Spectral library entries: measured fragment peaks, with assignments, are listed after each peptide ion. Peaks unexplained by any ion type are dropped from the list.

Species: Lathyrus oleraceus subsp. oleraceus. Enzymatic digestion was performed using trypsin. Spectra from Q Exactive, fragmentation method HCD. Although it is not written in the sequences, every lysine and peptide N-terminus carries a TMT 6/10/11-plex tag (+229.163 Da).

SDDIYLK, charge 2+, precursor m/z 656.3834
- [136.076,7%] <Imm-Y>
- [230.170,72%] <cleaved tag>
- [289.207,8%] <a(1)>
- [317.202,7%] <b(1)>
- [344.145,2%] <internal DDI>
- [376.275,36%] <y(1)>
- [432.229,24%] <b(2)>
- [489.359,16%] <y(2)>
- [529.246,3%] <b(3)-H2O>
- [547.256,100%] <b(3)>
- [632.347,5%] <a(4)>
- [652.422,17%] <y(3)>
- [660.339,26%] <b(4)>
- [765.506,13%] <y(4)>
- [795.409,10%] <a(5)>
- [823.403,27%] <b(5)>
- [880.534,5%] <y(5)>
- [908.488,3%] <a(6)>
- [936.490,5%] <b(6)>
- [995.561,2%] <y(6)>
How sure: 99%

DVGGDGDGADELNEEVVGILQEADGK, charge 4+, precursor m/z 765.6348
- [171.113,9%] <internal GI>
- [173.056,17%] <internal GD>
- [216.097,9%] <internal NE-CO>
- [228.134,15%] <internal LN>
- [229.119,14%] <internal EV>
- [230.077,12%] <internal GGD>
- [230.170,36%] <cleaved tag>
- [242.149,9%] <internal LQ>
- [244.093,41%] <internal NE>
- [245.077,43%] <internal DE>
- [345.196,21%] <b(1)>
- [355.125,11%] <internal NEE-H2O>
- [373.135,31%] <internal NEE>
- [376.276,13%] <y(1)>
- [416.270,15%] <a(2)>
- [433.297,100%] <y(2)>
- [444.266,29%] <b(2)>
- [501.286,35%] <b(3)>
- [548.323,59%] <y(3)>
- [558.308,27%] <b(4)>
- [619.360,68%] <y(4)>
- [673.335,71%] <b(5)>
- [730.355,14%] <b(6)>
- [748.404,30%] <y(5)>
- [845.383,47%] <b(7)>
- [902.406,42%] <b(8)>
- [1088.474,23%] <b(10)>
How sure: 99%